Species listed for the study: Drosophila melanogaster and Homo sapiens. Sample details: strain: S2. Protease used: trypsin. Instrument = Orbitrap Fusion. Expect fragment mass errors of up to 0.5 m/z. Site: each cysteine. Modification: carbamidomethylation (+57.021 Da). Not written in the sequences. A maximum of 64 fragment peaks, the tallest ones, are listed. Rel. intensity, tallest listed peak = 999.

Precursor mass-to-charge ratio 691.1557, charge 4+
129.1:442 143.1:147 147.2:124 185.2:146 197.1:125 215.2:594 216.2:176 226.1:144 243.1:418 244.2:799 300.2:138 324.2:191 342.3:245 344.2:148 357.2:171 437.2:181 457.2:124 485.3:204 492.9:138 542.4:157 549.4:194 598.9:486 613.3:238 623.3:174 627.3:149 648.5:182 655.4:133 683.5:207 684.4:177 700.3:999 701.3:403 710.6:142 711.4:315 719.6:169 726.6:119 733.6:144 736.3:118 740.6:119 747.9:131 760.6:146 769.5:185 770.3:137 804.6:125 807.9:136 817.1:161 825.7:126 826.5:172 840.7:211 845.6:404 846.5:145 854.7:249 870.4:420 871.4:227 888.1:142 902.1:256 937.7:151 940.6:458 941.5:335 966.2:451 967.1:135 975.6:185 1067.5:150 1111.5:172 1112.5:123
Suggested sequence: ELVIEGIKPPPQHVLGLAGLSQQLPK (99%)
PTMs: none; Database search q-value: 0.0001; Protein: Transcription initiation factor TFIID subunit 4 (Taf4, P47825); Taxon: Drosophila melanogaster; Order taken from the database: E1-L2, I4-K8, P9-V14, G19-L20
Interpreted peaks:
129.1 442 y1-H2O
143.1 147 ?
147.2 124 y1
185.2 146 ?
197.1 125 ?
215.2 594 a2
216.2 176 ?
226.1 144 y2-H2O
243.1 418 b2
244.2 799 y2
300.2 138 ?
324.2 191 b3-H2O
342.3 245 b3
344.2 148 ?
357.2 171 y3
437.2 181 b4-H2O
457.2 124 ?
485.3 204 y4
492.9 138 ?
542.4 157 ?
549.4 194 ?
598.9 486 ?
613.3 238 y5
623.3 174 b6-H2O
627.3 149 ?
648.5 182 ?
655.4 133 ?
683.5 207 ?
684.4 177 ?
700.3 999 y6
701.3 403 y6 isotope
710.6 142 ?
711.4 315 ?
719.6 169 ?
726.6 119 ?
733.6 144 ?
736.3 118 ?
740.6 119 ?
747.9 131 ?
760.6 146 b14-H2O^2
769.5 185 b14^2
770.3 137 ?
804.6 125 ?
807.9 136 ?
817.1 161 b15-H2O^2
825.7 126 ?
826.5 172 b15^2
840.7 211 ?
845.6 404 b16-H2O^2
846.5 145 ?
854.7 249 b16^2
870.4 420 y8
871.4 227 y8 isotope
888.1 142 ?
902.1 256 b17-H2O^2
937.7 151 b18-H2O^2
940.6 458 y18^2
941.5 335 y9
966.2 451 b19-H2O^2
967.1 135 ?
975.6 185 ?
1067.5 150 ?
1111.5 172 y11
1112.5 123 y11 isotope